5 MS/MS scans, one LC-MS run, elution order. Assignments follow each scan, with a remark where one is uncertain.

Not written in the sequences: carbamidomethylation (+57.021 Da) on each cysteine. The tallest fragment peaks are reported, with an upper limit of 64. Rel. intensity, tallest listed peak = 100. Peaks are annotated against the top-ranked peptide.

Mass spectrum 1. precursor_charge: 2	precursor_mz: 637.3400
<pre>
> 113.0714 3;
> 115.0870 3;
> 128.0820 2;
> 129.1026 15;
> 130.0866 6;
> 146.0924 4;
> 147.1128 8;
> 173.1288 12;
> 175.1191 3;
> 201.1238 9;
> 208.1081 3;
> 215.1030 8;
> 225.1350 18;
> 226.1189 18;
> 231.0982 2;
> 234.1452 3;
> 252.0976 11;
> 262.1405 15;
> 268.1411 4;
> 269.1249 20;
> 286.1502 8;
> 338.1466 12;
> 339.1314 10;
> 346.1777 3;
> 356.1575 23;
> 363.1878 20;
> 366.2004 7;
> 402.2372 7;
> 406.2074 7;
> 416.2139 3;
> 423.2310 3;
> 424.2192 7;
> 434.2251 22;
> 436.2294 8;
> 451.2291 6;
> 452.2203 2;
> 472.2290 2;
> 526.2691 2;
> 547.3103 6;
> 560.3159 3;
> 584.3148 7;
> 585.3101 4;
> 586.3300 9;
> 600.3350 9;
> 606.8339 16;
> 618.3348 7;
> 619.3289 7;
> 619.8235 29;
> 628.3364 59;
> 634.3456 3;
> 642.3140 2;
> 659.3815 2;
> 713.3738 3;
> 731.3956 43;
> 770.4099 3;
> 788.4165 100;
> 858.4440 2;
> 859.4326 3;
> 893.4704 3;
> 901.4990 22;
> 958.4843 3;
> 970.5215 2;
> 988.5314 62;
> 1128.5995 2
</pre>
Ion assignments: {"147.11": "y1 +K", "262.14": "y2 +D", "363.19": "y3 +T", "434.23": "y4 +A", "547.31": "y5 +L", "634.35": "y6 +S", "731.40": "y7 +P", "366.20": "y7++", "788.42": "y8 +G", "901.50": "y9 +L", "988.53": "y10 +S", "286.15": "b2 +QR[+0.9840]", "129.10": "y1-H2O", "130.09": "y1-NH3", "416.21": "y4-H2O", "770.41": "y8-H2O", "970.52": "y10-H2O", "1128.60": "y11-NH3", "268.14": "b2-H2O", "269.12": "b2-NH3", "356.16": "b3-NH3", "628.34": "p-H2O++", "173.13": "internal SL-CO", "201.12": "internal SL"}
Assignment: QR[+0.9840]SLGPSLATDK, probability 0.90
Formula: C53H92N16O20 | Bond coverage: 10 of 11 | Taxon: Homo sapiens

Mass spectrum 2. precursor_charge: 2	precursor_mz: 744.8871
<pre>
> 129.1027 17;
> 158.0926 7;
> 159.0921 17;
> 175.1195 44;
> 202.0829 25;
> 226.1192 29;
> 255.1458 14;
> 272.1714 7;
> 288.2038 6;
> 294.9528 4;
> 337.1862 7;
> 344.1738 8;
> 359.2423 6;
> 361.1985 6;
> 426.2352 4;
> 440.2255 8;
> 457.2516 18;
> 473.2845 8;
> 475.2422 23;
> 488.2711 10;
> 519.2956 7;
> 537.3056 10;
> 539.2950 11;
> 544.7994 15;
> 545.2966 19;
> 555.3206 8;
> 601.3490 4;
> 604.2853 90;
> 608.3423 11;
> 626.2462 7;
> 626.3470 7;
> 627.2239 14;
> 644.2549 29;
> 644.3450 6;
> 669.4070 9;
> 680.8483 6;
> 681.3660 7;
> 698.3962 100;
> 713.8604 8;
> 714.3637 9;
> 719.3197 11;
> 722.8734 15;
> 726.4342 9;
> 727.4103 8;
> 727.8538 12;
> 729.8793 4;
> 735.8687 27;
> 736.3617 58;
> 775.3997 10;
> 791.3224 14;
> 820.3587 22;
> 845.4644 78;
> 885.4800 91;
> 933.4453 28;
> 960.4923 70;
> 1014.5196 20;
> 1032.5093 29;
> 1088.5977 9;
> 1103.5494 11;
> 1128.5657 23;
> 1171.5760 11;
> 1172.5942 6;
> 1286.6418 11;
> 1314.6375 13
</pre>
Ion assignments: {"175.12": "y1 +R", "361.20": "y2 +W", "475.24": "y3 +N", "604.29": "y4 +E", "820.36": "y6 +TD", "933.45": "y7 +I", "1032.51": "y8 +V", "644.35": "y10++ +VR", "202.08": "b2 +SN", "457.25": "b4 +VR", "669.41": "b6 +VI", "885.48": "b8 +TD", "1014.52": "b9 +E", "1128.57": "b10 +N", "1314.64": "b11 +W", "158.09": "y1-NH3", "344.17": "y2-NH3", "1171.58": "y9-NH3", "440.23": "b4-NH3", "539.30": "b5-NH3", "736.36": "p-NH3++", "159.09": "W immonium"}
Assignment: SNVRVITDENWR, probability 0.99
Formula: C63H101N21O21 | Bond coverage: 8 of 11 | Taxon: Homo sapiens

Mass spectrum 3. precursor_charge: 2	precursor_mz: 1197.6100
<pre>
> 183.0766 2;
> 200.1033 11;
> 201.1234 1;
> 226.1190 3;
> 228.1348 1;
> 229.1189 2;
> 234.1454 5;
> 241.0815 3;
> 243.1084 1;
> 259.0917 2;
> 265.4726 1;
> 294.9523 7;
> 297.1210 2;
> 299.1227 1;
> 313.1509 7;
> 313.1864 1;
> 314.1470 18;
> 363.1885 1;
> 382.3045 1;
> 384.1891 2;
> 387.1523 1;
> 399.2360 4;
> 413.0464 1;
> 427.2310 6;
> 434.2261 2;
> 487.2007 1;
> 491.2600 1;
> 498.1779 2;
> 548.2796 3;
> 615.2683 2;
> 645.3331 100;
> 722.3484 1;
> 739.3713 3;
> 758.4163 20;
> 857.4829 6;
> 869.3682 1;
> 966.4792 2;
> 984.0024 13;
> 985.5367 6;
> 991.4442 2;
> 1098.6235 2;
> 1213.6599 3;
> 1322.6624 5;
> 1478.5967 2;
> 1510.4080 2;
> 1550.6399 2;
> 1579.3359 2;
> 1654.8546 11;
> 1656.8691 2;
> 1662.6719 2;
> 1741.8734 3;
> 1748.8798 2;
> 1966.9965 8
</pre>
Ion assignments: {"491.26": "y4", "548.28": "y5 +G", "645.33": "y6 +P", "758.42": "y7 +I", "857.48": "y8 +V", "985.54": "y9 +Q", "1098.62": "y10 +L", "1213.66": "y11 +D", "1654.85": "y15", "1741.87": "y16 +S", "1967.00": "y18 +PQ", "984.00": "y18++", "200.10": "b2 +AQ", "314.15": "b3 +N", "427.23": "b4 +L", "739.37": "b7 +PQS", "1748.88": "b16", "183.08": "b2-NH3", "297.12": "b3-NH3", "722.35": "b7-NH3", "399.24": "a4", "201.12": "internal DL-CO", "226.12": "internal PQ", "228.13": "internal NL", "229.12": "internal DL", "243.11": "internal QN", "313.15": "internal PQS"}
Assignment: AQNLPQSPENTDLQVIPGSQTR via the M+1 peak, probability 0.90
Formula: C100H165N31O37 | Bond coverage: 13 of 21 | Taxon: Homo sapiens

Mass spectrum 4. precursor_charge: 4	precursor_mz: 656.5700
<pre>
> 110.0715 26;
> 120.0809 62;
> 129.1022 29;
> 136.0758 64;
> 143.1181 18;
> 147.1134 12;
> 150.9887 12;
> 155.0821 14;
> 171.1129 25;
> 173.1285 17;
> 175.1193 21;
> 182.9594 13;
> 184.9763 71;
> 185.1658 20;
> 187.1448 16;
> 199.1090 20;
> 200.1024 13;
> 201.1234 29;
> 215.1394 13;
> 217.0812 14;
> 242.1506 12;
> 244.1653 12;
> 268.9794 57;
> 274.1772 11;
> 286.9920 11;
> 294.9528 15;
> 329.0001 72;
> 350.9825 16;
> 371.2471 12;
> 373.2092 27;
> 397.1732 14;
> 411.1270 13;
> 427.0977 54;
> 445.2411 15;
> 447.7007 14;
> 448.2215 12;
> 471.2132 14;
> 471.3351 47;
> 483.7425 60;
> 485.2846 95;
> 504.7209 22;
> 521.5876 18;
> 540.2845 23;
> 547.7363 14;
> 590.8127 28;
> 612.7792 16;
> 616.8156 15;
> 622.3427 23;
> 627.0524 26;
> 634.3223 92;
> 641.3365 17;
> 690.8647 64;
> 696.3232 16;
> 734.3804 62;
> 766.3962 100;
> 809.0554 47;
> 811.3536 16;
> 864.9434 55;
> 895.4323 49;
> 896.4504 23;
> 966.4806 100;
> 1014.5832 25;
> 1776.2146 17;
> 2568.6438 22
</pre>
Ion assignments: {"175.12": "y1 +R", "485.28": "y4 +PNV", "622.34": "y5 +H", "766.40": "y7 +GS", "895.43": "y8 +E", "448.22": "y8++", "966.48": "y9 +A", "483.74": "y9++", "540.28": "y10++ +I", "590.81": "y11++ +T", "634.32": "y12++ +S", "690.86": "y13++ +L", "734.38": "y14++ +S", "864.94": "y16++ +NF", "199.11": "b2 +TP", "447.70": "b8++", "504.72": "b9++ +N", "397.17": "b4-H2O", "171.11": "a2", "173.13": "internal SL-CO", "187.14": "internal TI-CO", "201.12": "internal SL", "215.14": "internal TI", "217.08": "internal SE", "373.21": "internal STIA", "110.07": "H immonium", "120.08": "F immonium"}
Assignment: TPSELHNDNFSLSTIAEGSHPNVR via the M+1 peak, probability 0.85
Formula: C111H172N34O40 | Bond coverage: 14 of 23 | Taxon: Homo sapiens

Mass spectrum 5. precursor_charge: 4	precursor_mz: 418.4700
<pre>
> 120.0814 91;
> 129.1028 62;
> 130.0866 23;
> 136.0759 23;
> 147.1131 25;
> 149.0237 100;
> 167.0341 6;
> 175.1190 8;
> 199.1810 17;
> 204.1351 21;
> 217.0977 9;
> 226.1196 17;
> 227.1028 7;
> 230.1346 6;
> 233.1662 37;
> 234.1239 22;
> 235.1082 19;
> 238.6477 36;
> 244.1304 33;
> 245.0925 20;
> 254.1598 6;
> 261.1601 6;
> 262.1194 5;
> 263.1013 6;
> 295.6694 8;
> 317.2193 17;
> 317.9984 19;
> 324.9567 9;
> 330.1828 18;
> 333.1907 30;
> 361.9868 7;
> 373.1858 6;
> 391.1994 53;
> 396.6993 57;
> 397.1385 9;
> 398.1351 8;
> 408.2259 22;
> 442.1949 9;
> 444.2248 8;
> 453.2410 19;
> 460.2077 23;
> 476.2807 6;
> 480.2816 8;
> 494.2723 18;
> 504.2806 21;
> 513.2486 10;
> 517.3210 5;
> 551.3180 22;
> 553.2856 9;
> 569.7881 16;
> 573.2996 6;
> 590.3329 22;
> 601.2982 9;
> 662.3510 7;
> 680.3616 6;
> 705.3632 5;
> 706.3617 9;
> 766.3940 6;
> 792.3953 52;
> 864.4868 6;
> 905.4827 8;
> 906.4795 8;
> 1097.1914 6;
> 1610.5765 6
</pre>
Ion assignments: {"147.11": "y1 +K", "333.19": "y2 +W", "590.33": "y4 +KE", "295.67": "y4++", "705.36": "y5 +D", "792.40": "y6 +S", "396.70": "y6++", "905.48": "y7 +I", "453.24": "y7++", "244.13": "b2 +KD", "391.20": "b3 +F", "504.28": "b4 +I", "129.10": "y1-H2O", "130.09": "y1-NH3", "444.22": "y3-H2O", "573.30": "y4-NH3", "226.12": "b2-H2O", "227.10": "b2-NH3", "373.19": "b3-H2O", "601.30": "b5-NH3", "233.17": "internal FI-CO", "234.12": "internal NF-CO", "235.11": "internal DF-CO", "261.16": "internal FI", "262.12": "internal NF", "263.10": "internal DF", "460.21": "internal SDKE", "120.08": "F immonium", "706.36": "y5 13C", "906.48": "y7 13C"}
Assignment: KDFINFISDKEWK via the M+1 peak, probability 0.50; or KDFIN[+0.9840]FISDKEWK, probability 0.40
Either deamidation, or the instrument picked a heavier isotope.
Taxon: Homo sapiens

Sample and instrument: The sample analysed here came from Homo sapiens. Proteolysis was carried out with trypsin. Fragmentation type: HCD.